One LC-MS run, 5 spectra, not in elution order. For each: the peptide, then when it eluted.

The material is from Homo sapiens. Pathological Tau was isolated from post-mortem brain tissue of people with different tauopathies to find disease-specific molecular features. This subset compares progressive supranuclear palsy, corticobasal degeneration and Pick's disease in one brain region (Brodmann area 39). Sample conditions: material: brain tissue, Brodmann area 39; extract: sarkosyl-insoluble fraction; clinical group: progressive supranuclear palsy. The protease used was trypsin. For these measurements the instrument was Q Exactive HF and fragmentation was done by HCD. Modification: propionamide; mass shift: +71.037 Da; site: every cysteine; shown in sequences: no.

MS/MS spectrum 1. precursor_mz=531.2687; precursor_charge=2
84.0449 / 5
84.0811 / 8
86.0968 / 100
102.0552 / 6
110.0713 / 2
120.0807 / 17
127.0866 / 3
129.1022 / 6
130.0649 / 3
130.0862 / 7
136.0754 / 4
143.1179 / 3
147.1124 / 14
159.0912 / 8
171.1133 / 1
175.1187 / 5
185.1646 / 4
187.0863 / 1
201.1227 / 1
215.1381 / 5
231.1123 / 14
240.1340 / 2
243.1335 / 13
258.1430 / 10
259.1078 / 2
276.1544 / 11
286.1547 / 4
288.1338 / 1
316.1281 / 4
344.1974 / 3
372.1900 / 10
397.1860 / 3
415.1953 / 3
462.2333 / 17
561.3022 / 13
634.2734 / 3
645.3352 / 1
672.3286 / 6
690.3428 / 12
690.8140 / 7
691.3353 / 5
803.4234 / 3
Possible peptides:
1) [Gln->pyro-Glu]-QFLEVWEK: firm, 99%
Fragment assignments:
84.0449 / 5 <a1+>
84.0811 / 8 <immonium K-NH3>
86.0968 / 100 <immonium L/I>
102.0552 / 6 <immonium E>
110.0713 / 2 <?>
120.0807 / 17 <immonium F>
127.0866 / 3 <?>
129.1022 / 6 <y1-H2O+>
130.0649 / 3 <?>
130.0862 / 7 <y1-NH3+>
136.0754 / 4 <?>
143.1179 / 3 <?>
147.1124 / 14 <y1+>
159.0912 / 8 <immonium W>
171.1133 / 1 <?>
175.1187 / 5 <?>
185.1646 / 4 <?>
187.0863 / 1 <?>
201.1227 / 1 <?>
215.1381 / 5 <int. LE-CO>
231.1123 / 14 <a2+>
240.1340 / 2 <?>
243.1335 / 13 <int. LE>
258.1430 / 10 <y2-H2O+>
259.1078 / 2 <b2+>
276.1544 / 11 <y2+>
286.1547 / 4 <int. VW>
288.1338 / 1 <int. WE-CO>
316.1281 / 4 <int. WE>
344.1974 / 3 <a3+>
372.1900 / 10 <b3+>
397.1860 / 3 <int. EVW-H2O>
415.1953 / 3 <int. EVW>
462.2333 / 17 <y3+>
561.3022 / 13 <y4+>
634.2734 / 3 <?>
645.3352 / 1 <?>
672.3286 / 6 <y5-H2O+>
690.3428 / 12 <y5+>
690.8140 / 7 <?>
691.3353 / 5 <?>
803.4234 / 3 <y6+>
Retention time: 116.7 min

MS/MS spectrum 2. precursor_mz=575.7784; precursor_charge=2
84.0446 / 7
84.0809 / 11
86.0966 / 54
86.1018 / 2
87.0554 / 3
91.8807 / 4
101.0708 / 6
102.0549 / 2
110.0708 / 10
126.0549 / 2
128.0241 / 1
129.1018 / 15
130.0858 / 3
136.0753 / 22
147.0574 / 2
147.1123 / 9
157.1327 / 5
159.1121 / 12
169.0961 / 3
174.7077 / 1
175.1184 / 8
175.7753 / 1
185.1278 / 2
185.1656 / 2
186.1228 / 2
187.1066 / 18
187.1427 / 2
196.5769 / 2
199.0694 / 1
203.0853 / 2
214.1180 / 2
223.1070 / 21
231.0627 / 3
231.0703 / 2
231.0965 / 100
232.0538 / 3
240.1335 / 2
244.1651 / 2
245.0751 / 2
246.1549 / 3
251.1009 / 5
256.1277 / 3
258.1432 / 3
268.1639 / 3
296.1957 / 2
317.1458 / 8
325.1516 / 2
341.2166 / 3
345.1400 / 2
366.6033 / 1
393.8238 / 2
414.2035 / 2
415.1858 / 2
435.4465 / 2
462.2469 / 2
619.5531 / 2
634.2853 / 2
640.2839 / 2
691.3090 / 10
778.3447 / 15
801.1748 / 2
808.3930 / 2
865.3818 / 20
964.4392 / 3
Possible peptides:
1) VSVSSGGDCIR: firm, 99%
Fragment assignments:
84.0446 / 7 <?>
84.0809 / 11 <?>
86.0966 / 54 <immonium L/I>
86.1018 / 2 <?>
87.0554 / 3 <?>
91.8807 / 4 <?>
101.0708 / 6 <?>
102.0549 / 2 <?>
110.0708 / 10 <?>
126.0549 / 2 <?>
128.0241 / 1 <?>
129.1018 / 15 <?>
130.0858 / 3 <?>
136.0753 / 22 <?>
147.0574 / 2 <?>
147.1123 / 9 <?>
157.1327 / 5 <?>
159.1121 / 12 <a2+>
169.0961 / 3 <b2-H2O+>
174.7077 / 1 <?>
175.1184 / 8 <y1+>
175.7753 / 1 <?>
185.1278 / 2 <?>
185.1656 / 2 <?>
186.1228 / 2 <?>
187.1066 / 18 <b2+>
187.1427 / 2 <?>
196.5769 / 2 <?>
199.0694 / 1 <?>
203.0853 / 2 <?>
214.1180 / 2 <?>
223.1070 / 21 <?>
231.0627 / 3 <?>
231.0703 / 2 <?>
231.0965 / 100 <?>
232.0538 / 3 <?>
240.1335 / 2 <?>
244.1651 / 2 <?>
245.0751 / 2 <?>
246.1549 / 3 <?>
251.1009 / 5 <?>
256.1277 / 3 <?>
258.1432 / 3 <?>
268.1639 / 3 <b3-H2O+>
296.1957 / 2 <?>
317.1458 / 8 <?>
325.1516 / 2 <?>
341.2166 / 3 <?>
345.1400 / 2 <?>
366.6033 / 1 <?>
393.8238 / 2 <?>
414.2035 / 2 <?>
415.1858 / 2 <?>
435.4465 / 2 <?>
462.2469 / 2 <y3+>
619.5531 / 2 <?>
634.2853 / 2 <y5+>
640.2839 / 2 <?>
691.3090 / 10 <y6+>
778.3447 / 15 <y7+>
801.1748 / 2 <?>
808.3930 / 2 <?>
865.3818 / 20 <y8+>
964.4392 / 3 <y9+>
Retention time: 26.6 min

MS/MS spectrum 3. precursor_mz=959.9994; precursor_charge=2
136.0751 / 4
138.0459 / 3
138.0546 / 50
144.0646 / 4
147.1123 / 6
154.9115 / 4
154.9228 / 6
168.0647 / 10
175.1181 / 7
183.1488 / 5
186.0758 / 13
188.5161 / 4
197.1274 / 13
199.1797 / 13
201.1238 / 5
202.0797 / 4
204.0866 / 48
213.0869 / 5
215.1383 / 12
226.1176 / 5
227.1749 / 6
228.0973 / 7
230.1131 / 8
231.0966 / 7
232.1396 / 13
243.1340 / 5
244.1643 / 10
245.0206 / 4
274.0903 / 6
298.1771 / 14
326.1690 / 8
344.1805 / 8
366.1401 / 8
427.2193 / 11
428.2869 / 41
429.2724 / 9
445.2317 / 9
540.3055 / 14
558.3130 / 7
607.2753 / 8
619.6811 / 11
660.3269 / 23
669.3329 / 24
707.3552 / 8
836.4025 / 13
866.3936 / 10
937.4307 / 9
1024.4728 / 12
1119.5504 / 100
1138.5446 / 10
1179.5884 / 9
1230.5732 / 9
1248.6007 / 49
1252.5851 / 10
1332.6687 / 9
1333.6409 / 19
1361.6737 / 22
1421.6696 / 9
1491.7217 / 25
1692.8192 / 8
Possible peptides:
1) ITLTEIEPSVETTTQEK: firm, 99%
Fragment assignments:
136.0751 / 4 <?>
138.0459 / 3 <?>
138.0546 / 50 <?>
144.0646 / 4 <?>
147.1123 / 6 <y1+>
154.9115 / 4 <?>
154.9228 / 6 <?>
168.0647 / 10 <?>
175.1181 / 7 <?>
183.1488 / 5 <?>
186.0758 / 13 <?>
188.5161 / 4 <?>
197.1274 / 13 <b2-H2O+>
199.1797 / 13 <?>
201.1238 / 5 <?>
202.0797 / 4 <?>
204.0866 / 48 <?>
213.0869 / 5 <?>
215.1383 / 12 <b2+>
226.1176 / 5 <?>
227.1749 / 6 <?>
228.0973 / 7 <?>
230.1131 / 8 <?>
231.0966 / 7 <?>
232.1396 / 13 <?>
243.1340 / 5 <?>
244.1643 / 10 <?>
245.0206 / 4 <?>
274.0903 / 6 <?>
298.1771 / 14 <?>
326.1690 / 8 <int. LTE-H2O>
344.1805 / 8 <int. LTE>
366.1401 / 8 <?>
427.2193 / 11 <int. IEPS>
428.2869 / 41 <?>
429.2724 / 9 <b4+>
445.2317 / 9 <int. TLTE>
540.3055 / 14 <b5-H2O+>
558.3130 / 7 <b5+>
607.2753 / 8 <?>
619.6811 / 11 <?>
660.3269 / 23 <?>
669.3329 / 24 <?>
707.3552 / 8 <y6+>
836.4025 / 13 <y7+>
866.3936 / 10 <?>
937.4307 / 9 <?>
1024.4728 / 12 <?>
1119.5504 / 100 <y10+>
1138.5446 / 10 <?>
1179.5884 / 9 <?>
1230.5732 / 9 <y11-H2O+>
1248.6007 / 49 <y11+>
1252.5851 / 10 <?>
1332.6687 / 9 <?>
1333.6409 / 19 <?>
1361.6737 / 22 <y12+>
1421.6696 / 9 <?>
1491.7217 / 25 <?>
1692.8192 / 8 <?>
Retention time: 82.8 min

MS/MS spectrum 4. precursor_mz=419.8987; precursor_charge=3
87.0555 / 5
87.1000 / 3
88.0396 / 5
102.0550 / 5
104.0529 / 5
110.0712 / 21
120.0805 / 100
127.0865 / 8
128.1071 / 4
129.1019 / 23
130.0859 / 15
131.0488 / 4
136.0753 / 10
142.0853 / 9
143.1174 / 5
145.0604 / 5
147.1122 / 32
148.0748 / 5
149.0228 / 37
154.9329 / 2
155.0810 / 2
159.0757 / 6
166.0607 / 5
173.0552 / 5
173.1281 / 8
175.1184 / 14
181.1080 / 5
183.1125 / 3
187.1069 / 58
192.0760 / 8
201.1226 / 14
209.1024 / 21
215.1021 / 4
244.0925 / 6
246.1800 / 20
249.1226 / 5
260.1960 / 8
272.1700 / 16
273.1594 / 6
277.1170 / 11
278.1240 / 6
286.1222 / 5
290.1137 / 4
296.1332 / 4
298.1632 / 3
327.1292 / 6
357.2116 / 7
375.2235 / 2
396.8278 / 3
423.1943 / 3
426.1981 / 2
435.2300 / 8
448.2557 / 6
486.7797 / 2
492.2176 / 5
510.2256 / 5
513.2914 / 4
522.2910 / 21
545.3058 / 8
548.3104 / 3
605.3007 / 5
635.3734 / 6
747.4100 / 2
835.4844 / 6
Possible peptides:
1) DVAHSIIFEVK: firm, 99%
Fragment assignments:
87.0555 / 5 <?>
87.1000 / 3 <?>
88.0396 / 5 <a1+>
102.0550 / 5 <immonium E>
104.0529 / 5 <?>
110.0712 / 21 <immonium H>
120.0805 / 100 <immonium F>
127.0865 / 8 <?>
128.1071 / 4 <?>
129.1019 / 23 <y1-H2O+>
130.0859 / 15 <y1-NH3+>
131.0488 / 4 <?>
136.0753 / 10 <?>
142.0853 / 9 <?>
143.1174 / 5 <?>
145.0604 / 5 <?>
147.1122 / 32 <y1+>
148.0748 / 5 <?>
149.0228 / 37 <?>
154.9329 / 2 <?>
155.0810 / 2 <?>
159.0757 / 6 <?>
166.0607 / 5 <?>
173.0552 / 5 <?>
173.1281 / 8 <int. SI-CO>
175.1184 / 14 <?>
181.1080 / 5 <int. AH-CO>
183.1125 / 3 <int. SI-H2O>
187.1069 / 58 <a2+>
192.0760 / 8 <?>
201.1226 / 14 <int. SI>
209.1024 / 21 <int. AH>
215.1021 / 4 <b2+>
244.0925 / 6 <?>
246.1800 / 20 <y2+>
249.1226 / 5 <int. FE-CO>
260.1960 / 8 <?>
272.1700 / 16 <?>
273.1594 / 6 <?>
277.1170 / 11 <int. FE>
278.1240 / 6 <int. AHS-H2O>
286.1222 / 5 <?>
290.1137 / 4 <?>
296.1332 / 4 <int. AHS>
298.1632 / 3 <?>
327.1292 / 6 <?>
357.2116 / 7 <y3-H2O+>
375.2235 / 2 <y3+>
396.8278 / 3 <?>
423.1943 / 3 <b4+>
426.1981 / 2 <?>
435.2300 / 8 <?>
448.2557 / 6 <?>
486.7797 / 2 <y8++>
492.2176 / 5 <b5-H2O+>
510.2256 / 5 <b5+>
513.2914 / 4 <y9-H2O++>
522.2910 / 21 <y4+>
545.3058 / 8 <?>
548.3104 / 3 <?>
605.3007 / 5 <b6-H2O+>
635.3734 / 6 <y5+>
747.4100 / 2 <?>
835.4844 / 6 <y7+>
Retention time: 83.8 min

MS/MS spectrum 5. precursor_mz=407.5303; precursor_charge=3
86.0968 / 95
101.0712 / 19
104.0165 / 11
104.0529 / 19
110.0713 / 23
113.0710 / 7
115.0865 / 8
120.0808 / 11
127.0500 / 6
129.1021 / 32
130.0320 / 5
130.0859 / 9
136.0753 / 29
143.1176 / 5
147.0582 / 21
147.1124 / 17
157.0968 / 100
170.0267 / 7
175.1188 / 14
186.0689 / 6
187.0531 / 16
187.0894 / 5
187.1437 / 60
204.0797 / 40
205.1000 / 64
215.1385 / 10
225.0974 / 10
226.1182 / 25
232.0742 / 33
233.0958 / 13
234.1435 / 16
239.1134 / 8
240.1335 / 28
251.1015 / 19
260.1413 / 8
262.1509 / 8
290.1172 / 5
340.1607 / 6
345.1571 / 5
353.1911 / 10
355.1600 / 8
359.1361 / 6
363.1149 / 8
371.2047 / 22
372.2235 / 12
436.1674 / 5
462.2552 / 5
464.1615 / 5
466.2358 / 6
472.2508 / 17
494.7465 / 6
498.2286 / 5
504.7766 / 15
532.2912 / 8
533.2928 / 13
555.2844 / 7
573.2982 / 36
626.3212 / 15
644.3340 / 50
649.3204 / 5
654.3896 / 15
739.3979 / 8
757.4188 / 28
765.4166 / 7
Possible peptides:
1) TMGCLATTHSK: firm, 99%
Fragment assignments:
86.0968 / 95 <immonium L/I>
101.0712 / 19 <?>
104.0165 / 11 <?>
104.0529 / 19 <immonium M>
110.0713 / 23 <immonium H>
113.0710 / 7 <?>
115.0865 / 8 <?>
120.0808 / 11 <?>
127.0500 / 6 <?>
129.1021 / 32 <y1-H2O+>
130.0320 / 5 <?>
130.0859 / 9 <y1-NH3+>
136.0753 / 29 <?>
143.1176 / 5 <?>
147.0582 / 21 <?>
147.1124 / 17 <y1+>
157.0968 / 100 <?>
170.0267 / 7 <?>
175.1188 / 14 <?>
186.0689 / 6 <?>
187.0531 / 16 <?>
187.0894 / 5 <?>
187.1437 / 60 <?>
204.0797 / 40 <int. GC-CO>
205.1000 / 64 <a2+>
215.1385 / 10 <?>
225.0974 / 10 <int. HS>
226.1182 / 25 <?>
232.0742 / 33 <int. GC>
233.0958 / 13 <b2+>
234.1435 / 16 <y2+>
239.1134 / 8 <int. TH>
240.1335 / 28 <?>
251.1015 / 19 <?>
260.1413 / 8 <?>
262.1509 / 8 <?>
290.1172 / 5 <b3+>
340.1607 / 6 <int. TTH>
345.1571 / 5 <int. GCL>
353.1911 / 10 <y3-H2O+>
355.1600 / 8 <?>
359.1361 / 6 <?>
363.1149 / 8 <int. MGC>
371.2047 / 22 <y3+>
372.2235 / 12 <?>
436.1674 / 5 <a4+>
462.2552 / 5 <?>
464.1615 / 5 <b4+>
466.2358 / 6 <y8++>
472.2508 / 17 <y4+>
494.7465 / 6 <y9++>
498.2286 / 5 <?>
504.7766 / 15 <?>
532.2912 / 8 <?>
533.2928 / 13 <?>
555.2844 / 7 <y5-H2O+>
573.2982 / 36 <y5+>
626.3212 / 15 <y6-H2O+>
644.3340 / 50 <y6+>
649.3204 / 5 <?>
654.3896 / 15 <?>
739.3979 / 8 <?>
757.4188 / 28 <y7+>
765.4166 / 7 <?>
Retention time: 16.8 min